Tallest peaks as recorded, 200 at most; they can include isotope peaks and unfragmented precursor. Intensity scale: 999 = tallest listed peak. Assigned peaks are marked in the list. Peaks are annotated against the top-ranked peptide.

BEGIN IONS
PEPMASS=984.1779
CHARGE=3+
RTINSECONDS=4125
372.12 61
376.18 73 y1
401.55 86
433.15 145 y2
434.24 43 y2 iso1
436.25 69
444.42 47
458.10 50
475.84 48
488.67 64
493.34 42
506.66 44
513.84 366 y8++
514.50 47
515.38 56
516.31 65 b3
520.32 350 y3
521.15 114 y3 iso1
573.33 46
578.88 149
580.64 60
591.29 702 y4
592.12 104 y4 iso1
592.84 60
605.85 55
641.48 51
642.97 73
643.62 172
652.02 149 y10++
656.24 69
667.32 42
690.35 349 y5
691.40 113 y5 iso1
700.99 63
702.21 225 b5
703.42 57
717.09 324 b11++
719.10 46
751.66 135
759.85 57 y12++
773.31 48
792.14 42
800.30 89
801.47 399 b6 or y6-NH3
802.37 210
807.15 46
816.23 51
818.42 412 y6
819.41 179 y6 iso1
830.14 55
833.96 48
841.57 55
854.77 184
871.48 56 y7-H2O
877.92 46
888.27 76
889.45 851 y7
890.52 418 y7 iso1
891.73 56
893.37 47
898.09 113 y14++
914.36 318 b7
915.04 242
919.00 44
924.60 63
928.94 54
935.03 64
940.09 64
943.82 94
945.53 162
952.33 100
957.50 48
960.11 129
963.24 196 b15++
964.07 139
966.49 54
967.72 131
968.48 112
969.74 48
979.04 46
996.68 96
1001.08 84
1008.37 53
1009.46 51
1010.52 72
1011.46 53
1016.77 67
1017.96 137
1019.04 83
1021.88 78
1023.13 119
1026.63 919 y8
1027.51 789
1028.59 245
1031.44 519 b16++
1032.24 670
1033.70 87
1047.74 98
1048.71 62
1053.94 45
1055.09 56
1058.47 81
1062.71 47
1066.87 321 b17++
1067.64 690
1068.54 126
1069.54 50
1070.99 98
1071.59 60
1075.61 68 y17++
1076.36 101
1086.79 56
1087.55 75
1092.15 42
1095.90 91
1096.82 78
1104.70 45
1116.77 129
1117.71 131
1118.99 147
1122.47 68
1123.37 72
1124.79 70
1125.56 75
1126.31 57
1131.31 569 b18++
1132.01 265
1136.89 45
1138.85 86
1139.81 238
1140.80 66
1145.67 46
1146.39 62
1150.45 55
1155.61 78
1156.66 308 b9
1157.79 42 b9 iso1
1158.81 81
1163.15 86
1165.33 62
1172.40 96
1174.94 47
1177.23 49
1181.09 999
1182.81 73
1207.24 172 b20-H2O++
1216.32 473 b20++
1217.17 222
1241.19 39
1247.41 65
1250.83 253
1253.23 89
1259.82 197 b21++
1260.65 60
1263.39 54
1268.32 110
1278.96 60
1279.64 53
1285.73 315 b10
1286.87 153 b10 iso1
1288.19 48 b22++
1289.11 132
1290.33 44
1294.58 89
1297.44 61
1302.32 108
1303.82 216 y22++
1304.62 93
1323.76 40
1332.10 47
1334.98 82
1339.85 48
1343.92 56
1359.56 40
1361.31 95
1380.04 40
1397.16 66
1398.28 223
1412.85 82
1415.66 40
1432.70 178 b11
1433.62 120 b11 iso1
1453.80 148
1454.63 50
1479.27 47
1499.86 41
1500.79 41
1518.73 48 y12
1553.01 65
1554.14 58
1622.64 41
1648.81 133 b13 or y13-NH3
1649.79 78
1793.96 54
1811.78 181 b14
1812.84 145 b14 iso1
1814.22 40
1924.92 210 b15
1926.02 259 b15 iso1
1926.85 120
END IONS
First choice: [+229.1629]-DGNGEVLLEEFSEYIHAQVASGK[+229.1629]
Conf.: confident
Alternative assignments: none
Modifications: a TMT 6/10/11-plex tag on the N-terminus and a TMT 6/10/11-plex tag on K23
Precursor mass error: -0.2 ppm
Matched intensity: 43%
Cleavages seen: 18 of 22
Precursor neutral mass: 2949.512 Da

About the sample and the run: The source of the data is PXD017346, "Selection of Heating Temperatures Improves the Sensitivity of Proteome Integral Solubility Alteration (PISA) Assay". Organism(s): Homo sapiens. Protease used: trypsin. The measurements used Orbitrap Fusion as the mass spectrometer and CID for fragmentation. Low-resolution MS/MS; allow 0.5 m/z on fragment masses.